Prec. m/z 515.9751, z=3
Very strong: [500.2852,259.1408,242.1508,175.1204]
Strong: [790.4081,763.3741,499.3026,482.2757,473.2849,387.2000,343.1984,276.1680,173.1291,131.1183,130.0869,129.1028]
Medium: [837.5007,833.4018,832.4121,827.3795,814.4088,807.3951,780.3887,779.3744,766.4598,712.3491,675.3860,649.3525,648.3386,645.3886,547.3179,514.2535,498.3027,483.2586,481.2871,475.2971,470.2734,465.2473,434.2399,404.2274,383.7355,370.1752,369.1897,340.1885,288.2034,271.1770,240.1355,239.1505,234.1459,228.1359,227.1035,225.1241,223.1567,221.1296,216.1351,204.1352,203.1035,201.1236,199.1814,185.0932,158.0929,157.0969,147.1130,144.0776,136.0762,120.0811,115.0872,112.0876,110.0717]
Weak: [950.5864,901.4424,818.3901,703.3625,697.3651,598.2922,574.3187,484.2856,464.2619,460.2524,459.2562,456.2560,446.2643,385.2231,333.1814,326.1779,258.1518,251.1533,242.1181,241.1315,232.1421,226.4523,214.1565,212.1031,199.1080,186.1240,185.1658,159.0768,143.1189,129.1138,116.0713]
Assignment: QKPELIAPAKPTPR, 95%
Molecular formula: C70H120N20O19
Calculated monoisotopic mass: 1544.9039 Da
Explained intensity: 20%
Bonds covered: 7 of 13
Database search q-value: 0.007
Identified fragments:
  112.0876 immonium R-NH3
  120.0811 b2-H2O 2+
  129.1138 immonium R
  158.0929 y1-NH3
  175.1204 y1
  239.1505 b2-H2O
  240.1355 b2-NH3
  383.7355 y7 2+
  465.2473 b4-H2O
  470.2734 y4
  483.2586 b4
  645.3886 y12 2+
  766.4598 y7
  837.5007 y8
  950.5864 y9

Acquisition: Digestion of the proteins employed trypsin. The experiment used HCD for fragmentation.